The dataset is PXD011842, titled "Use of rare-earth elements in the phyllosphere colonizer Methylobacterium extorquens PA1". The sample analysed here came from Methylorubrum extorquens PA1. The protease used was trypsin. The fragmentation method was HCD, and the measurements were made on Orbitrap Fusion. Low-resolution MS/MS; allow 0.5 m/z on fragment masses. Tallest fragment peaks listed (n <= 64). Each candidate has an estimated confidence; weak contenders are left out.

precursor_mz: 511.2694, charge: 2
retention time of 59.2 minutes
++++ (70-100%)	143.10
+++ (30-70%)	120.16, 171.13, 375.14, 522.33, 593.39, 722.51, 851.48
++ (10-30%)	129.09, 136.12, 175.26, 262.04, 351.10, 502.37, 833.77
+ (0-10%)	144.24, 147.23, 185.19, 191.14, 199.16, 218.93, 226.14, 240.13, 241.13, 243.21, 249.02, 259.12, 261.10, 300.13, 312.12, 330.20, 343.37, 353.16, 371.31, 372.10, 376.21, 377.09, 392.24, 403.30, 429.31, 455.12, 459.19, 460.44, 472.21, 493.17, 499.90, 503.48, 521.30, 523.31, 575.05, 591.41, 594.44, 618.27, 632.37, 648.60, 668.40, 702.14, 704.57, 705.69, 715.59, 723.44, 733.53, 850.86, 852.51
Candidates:
1. GLEEAFLSR (99%)
Modifications: none
Theoretical neutral mass: 1020.5240 Da
Error: +0.2 ppm
Cleavages seen: 7 of 8
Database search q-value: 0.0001
Observed mass: 1020.524 Da
Residues the ladder does not order: G1-L2
Identified fragments: F immonium (120.16); a2 (143.10); b2 (171.13); y1 (175.26); y2 (262.04); b3 (300.13); y3 (375.14); y3 isotope (376.21); b4 (429.31); prec-H2O++ (502.37); y4 (522.33); y4 isotope (523.31); y5 (593.39); y5 isotope (594.44); y6 (722.51); y6 isotope (723.44); y7 (851.48); y7 isotope (852.51)